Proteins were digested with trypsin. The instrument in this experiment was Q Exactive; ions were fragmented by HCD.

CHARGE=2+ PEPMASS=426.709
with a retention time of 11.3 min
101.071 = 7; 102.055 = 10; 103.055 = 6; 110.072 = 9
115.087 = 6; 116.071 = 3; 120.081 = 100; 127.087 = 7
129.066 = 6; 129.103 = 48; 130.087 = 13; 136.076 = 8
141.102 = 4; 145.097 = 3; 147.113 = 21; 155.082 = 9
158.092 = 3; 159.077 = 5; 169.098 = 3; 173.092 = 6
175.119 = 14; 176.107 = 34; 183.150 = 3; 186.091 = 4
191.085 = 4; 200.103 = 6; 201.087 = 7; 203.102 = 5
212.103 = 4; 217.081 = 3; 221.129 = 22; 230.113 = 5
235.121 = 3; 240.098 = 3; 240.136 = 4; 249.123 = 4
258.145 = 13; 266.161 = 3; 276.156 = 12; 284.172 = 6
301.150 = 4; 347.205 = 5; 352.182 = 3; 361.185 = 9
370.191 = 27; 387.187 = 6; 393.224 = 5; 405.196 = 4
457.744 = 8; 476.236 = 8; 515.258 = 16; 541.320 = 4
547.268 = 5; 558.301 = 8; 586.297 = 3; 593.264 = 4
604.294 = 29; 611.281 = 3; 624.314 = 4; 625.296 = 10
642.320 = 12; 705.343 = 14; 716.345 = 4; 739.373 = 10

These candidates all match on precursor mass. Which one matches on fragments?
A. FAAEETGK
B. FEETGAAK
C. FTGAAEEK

FTGAAEEK (C). For the b and y ions, the match counts are 2 for A, 2 for B and 8 for C.

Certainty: 99%
Assigned peaks: imm. E 102.06; imm. F 120.08; y1-18 129.10; y1-17 130.09; y1 147.11; internal GAA 200.10; internal TGA-18 212.10; a2 221.13; internal TGA 230.11; b2 249.12; y2-18 258.15; y2 276.16; internal TGAA 301.15; y3-18 387.19; y3 405.20; y4 476.24; y5 547.27; y6 604.29; y7 705.34